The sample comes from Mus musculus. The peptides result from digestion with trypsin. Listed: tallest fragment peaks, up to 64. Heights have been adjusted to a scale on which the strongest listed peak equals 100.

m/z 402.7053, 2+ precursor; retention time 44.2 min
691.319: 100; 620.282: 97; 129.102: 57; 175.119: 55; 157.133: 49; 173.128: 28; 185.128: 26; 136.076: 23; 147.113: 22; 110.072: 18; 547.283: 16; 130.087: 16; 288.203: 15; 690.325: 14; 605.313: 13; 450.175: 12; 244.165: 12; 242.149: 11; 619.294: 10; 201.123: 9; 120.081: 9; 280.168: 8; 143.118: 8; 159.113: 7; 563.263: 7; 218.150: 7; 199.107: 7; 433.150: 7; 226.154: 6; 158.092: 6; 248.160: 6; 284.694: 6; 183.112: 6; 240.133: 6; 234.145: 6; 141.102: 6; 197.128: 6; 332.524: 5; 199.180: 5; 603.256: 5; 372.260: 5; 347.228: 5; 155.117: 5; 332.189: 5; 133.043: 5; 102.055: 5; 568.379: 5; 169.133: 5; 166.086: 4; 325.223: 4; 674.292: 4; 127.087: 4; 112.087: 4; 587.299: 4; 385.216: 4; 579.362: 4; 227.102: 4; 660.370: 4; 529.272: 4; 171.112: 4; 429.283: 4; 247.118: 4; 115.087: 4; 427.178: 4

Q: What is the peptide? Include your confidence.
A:
  IAGLC(cam)N(deam)R 99%

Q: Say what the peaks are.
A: 175.119 y1, 450.175 y3, 563.263 y4, 620.282 y5, 691.319 y6, 185.128 b2, 242.149 b3, 158.092 y1-NH3, 433.150 y3-NH3, 603.256 y5-NH3, 674.292 y6-NH3, 157.133 a2, 143.118 internal GL-CO, 171.112 internal GL, 112.087 imm R-NH3, 133.043 imm C(cam)